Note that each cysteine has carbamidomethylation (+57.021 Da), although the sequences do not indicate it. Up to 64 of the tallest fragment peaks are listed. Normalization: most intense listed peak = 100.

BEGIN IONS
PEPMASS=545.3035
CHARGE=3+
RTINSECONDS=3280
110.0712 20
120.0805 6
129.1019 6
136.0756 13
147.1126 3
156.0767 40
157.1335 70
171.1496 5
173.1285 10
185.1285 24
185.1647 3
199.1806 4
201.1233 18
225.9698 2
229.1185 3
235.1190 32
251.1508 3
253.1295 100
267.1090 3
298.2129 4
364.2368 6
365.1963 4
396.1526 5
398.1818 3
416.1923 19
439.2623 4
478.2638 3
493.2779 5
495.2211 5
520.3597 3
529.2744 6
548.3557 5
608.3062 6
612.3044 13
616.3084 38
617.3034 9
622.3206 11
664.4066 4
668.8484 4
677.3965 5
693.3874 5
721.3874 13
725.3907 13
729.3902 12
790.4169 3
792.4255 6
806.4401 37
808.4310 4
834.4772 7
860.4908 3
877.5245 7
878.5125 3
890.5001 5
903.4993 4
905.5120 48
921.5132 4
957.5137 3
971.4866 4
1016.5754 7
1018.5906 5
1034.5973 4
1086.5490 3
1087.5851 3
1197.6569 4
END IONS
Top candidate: AILLHEEVISLYPH
Conf.: 0.99
Modifications: none | Mass error: +0.7 ppm | Matched intensity: 79% | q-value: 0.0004 | Neutral mass: 1632.889 Da | Specificity: one end was not made by the enzyme | Stretches of unproven order: A1-I2
Assignments:
  110.0712 immonium H
  136.0756 immonium Y
  156.0767 y1
  157.1335 a2
  173.1285 int IS-CO
  185.1285 b2
  201.1233 int IS
  229.1185 int EV
  235.1190 y2-H2O
  251.1508 int LH
  253.1295 y2
  267.1090 int HE
  298.2129 b3
  364.2368 int LLH
  365.1963 y6 2+
  396.1526 int HEE
  398.1818 y3-H2O
  416.1923 y3
  493.2779 int LLHE
  495.2211 int HEEV
  520.3597 a5
  529.2744 y4
  548.3557 b5
  612.3044 y10 2+
  616.3084 y5
  668.8484 y11 2+
  677.3965 b6
  725.3907 y12 2+
  729.3902 y6
  806.4401 b7
  905.5120 b8
  957.5137 y8
  1018.5906 b9
  1086.5490 y9

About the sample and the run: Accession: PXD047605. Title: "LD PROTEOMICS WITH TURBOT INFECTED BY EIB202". Species of origin: Scophthalmus maximus. Liver homogenised in sucrose buffer, lipid droplets purified by ultracentrifugation and washing, proteins extracted; 4D label-free LC-MS/MS on Q Exactive HF. Conditions of this sample: material: liver lipid droplets; time: 48 hours post-injection; treatment: PBS injection (control). Protease for the digest: trypsin. Which instrument and fragmentation? Q Exactive HF and HCD.